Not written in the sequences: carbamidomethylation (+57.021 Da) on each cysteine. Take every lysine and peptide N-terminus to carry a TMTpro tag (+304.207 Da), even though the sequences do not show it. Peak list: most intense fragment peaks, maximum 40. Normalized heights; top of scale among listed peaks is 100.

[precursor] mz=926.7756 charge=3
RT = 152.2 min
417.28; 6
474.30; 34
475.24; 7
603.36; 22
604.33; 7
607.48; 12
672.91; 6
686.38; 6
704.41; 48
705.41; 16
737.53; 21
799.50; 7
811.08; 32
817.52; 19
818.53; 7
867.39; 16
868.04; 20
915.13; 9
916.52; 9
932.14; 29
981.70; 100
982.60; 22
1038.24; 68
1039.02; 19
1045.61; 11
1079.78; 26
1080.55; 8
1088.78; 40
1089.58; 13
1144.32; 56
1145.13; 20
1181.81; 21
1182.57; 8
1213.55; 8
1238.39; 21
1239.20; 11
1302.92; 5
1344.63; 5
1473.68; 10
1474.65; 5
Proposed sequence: NSEGDENYMEFLEVLTEGLER (0.99)
PTMs: only the fixed ones | Elemental formula: C113[13C]7H185N27[15N]2O44S | Precursor error: +0.8 ppm | Bond coverage: 13 of 20 | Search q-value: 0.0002 | Species: Homo sapiens | Precursor neutral mass: 2777.305 Da
Explained peaks: 417.28 = y3 | 474.30 = y4 | 475.24 = y4 iso1 | 603.36 = y5 | 604.33 = y5 iso1 | 607.48 = a3 or b8^2 | 672.91 = b9^2 | 686.38 = y6-H2O | 704.41 = y6 | 705.41 = y6 iso1 | 737.53 = b10^2 | 799.50 = y7-H2O | 811.08 = b11^2 | 817.52 = y7 | 818.53 = y7 iso1 | 867.39 = b12^2 | 916.52 = y8 | 932.14 = b13^2 | 981.70 = b14^2 | 1038.24 = b15^2 | 1045.61 = y9 | 1079.78 = b16-H2O^2 | 1088.78 = b16^2 | 1144.32 = b17-H2O^2 | 1181.81 = b18^2 | 1213.55 = b8 | 1238.39 = b19^2 | 1302.92 = b20^2 | 1344.63 = b9 | 1473.68 = b10 | 1474.65 = b10 iso1

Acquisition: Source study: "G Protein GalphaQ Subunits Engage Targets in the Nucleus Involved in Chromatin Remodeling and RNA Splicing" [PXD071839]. The sample is from Homo sapiens. Sample details: strain: HEK293A; material: cells; extract: streptavidin pulldown of biotinylated proteins; multiplexed conditions: Galphaq(Q209L)-TurboID, Galphaq(wild type)-TurboID, TurboID-CaaX control. Peptides were produced with trypsin as the protease. The instrument was Orbitrap Fusion, and the fragmentation method was CID. Fragment tolerance: 0.5 m/z.